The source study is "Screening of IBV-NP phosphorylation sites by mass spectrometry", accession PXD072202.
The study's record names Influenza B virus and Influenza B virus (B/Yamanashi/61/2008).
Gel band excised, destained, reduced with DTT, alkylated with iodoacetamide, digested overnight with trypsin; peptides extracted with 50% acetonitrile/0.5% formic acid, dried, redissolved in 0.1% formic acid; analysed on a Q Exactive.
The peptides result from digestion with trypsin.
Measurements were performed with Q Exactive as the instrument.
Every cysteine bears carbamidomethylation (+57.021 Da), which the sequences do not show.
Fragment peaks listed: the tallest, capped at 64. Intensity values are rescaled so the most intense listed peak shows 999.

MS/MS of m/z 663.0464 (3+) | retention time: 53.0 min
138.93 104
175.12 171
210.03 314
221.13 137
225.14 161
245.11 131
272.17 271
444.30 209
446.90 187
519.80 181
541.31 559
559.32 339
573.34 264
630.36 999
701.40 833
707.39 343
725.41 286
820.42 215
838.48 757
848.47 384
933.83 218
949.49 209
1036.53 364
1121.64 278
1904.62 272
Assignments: 175.12 y1 +R | 272.17 y2 +P | 573.34 y5 +STI | 630.36 y6 +G | 701.40 y7 +A | 848.47 y8 +F | 541.31 b5 | 725.41 b7 +PS | 838.48 b8 +L | 519.80 b10^2+ +IS | 707.39 b7-18 | 1121.64 b11-18
Best match: RVGLDPSLISTFAGSTIPR
Reliability: 50%
Alternative assignments: RVGLDPSLISTFAGSTLPR 50%
Mass alone cannot separate the I and L versions.